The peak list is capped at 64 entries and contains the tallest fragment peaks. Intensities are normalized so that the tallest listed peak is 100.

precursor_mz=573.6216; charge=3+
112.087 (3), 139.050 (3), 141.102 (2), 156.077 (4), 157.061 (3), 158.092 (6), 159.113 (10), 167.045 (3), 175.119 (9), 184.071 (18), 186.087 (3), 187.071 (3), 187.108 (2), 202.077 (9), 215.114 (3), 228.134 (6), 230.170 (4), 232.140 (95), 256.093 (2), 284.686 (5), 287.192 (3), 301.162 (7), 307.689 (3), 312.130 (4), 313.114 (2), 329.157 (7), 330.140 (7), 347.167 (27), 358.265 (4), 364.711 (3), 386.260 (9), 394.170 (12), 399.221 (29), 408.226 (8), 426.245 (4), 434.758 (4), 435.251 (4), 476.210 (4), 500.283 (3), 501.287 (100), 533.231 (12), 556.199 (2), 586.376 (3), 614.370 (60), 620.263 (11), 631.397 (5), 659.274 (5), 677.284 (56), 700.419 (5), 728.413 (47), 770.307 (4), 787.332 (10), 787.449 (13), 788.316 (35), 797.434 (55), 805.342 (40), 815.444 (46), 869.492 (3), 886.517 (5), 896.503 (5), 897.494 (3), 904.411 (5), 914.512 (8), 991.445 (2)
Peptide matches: {"[TMT6plex]-GVDINSVQGSGEN[Deamidated]GR": "99%"}
Modified residues: a TMT 6/10/11-plex tag on the N-terminus and deamidation on N13
Molecular formula: C66[13C]4H116N21[15N]O28
Monoisotopic mass: 1717.8434 Da
Error: -0.2 ppm
Matched intensity: 85%
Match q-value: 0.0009
Source protein: Dihydrolipoamide acetyltransferase component of pyruvate dehydrogenase complex (EU348_21620, A0A411DTF4)
Position in protein: 258-272
Neutral mass: 1717.843 Da
Annotated peaks: y1 175.119, y2 232.140, y3 347.167, y4 476.210, y5 533.231, y6 620.263, y7 677.284, y8 805.342, y9 904.411, y10 991.445, b1 287.192, b2 386.260, b3 501.287, b4 614.370, b5 728.413, b6 815.444, b7 914.512, y1-NH3 158.092, y2-NH3 215.114, y3-H2O 329.157, y3-NH3 330.140, y7-H2O 659.274, y8-H2O 787.332, y8-NH3 788.316, y8-H2O++ 394.170, b6-H2O 797.434, b7-H2O 896.503, b7-NH3 897.494, a2 358.265, a4 586.376, a5 700.419, a6 787.449, a7 886.517, internal-SV-CO 159.113, internal-QG 186.087, internal-GE 187.071, internal-SV 187.108, internal-IN 228.134, imm. R-NH3 112.087, tag ion 230.170

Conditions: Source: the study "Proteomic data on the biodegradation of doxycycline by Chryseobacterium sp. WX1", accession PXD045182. The specimen is from Chryseobacterium sp. P567. Sample conditions: strain: WX1; material: cells; time: 24 h; medium: doxycycline degradation medium. Digestion of the proteins employed trypsin. Instrument: Orbitrap Exploris 480 (fragmentation by HCD).